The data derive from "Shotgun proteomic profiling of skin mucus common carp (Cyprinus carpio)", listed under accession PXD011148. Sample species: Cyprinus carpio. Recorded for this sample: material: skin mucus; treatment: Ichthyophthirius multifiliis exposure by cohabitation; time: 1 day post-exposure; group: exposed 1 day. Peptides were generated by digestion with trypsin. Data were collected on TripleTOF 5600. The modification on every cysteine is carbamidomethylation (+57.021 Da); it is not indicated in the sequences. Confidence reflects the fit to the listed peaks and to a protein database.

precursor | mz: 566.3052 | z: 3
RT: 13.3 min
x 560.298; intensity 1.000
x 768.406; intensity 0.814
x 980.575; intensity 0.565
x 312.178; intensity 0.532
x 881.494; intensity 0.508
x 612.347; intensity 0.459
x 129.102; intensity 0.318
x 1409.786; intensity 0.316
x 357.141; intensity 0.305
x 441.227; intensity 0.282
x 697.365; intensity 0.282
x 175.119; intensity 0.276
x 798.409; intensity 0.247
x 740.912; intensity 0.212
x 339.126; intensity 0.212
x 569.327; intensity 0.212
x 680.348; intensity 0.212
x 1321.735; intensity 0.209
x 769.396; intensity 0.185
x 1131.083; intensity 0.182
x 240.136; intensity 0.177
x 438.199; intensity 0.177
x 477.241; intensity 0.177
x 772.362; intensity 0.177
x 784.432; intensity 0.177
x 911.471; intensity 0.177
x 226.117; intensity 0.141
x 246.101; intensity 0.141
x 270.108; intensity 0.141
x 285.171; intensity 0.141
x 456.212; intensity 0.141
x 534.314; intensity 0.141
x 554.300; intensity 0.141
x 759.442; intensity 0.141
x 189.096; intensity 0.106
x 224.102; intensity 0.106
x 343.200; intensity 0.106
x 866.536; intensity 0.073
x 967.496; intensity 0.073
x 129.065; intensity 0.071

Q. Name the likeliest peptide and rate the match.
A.
* ESASVDKVLAQKEHR	0.99

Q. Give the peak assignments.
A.
y1+	175.119
b3-H2O+	270.108
y2+	312.178
internal VDK	343.200
b4-H2O+	357.141
y3+	441.227
b5-H2O+	456.212
prec-H2O+++	560.298
y10++	612.347
y5-NH3+	680.348
y5+	697.365
y13++	740.912
y6+	768.406
y14++	784.432
b8-H2O+	798.409
y7+	881.494
b9-H2O+	911.471
y8+	980.575
y12+	1409.786

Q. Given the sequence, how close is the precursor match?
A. Calculated m/z: 566.3041; error: +2.0 ppm.

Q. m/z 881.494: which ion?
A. mz=881.494; ion=y7+; description=the last 7 residues (LAQKEHR), charge 1+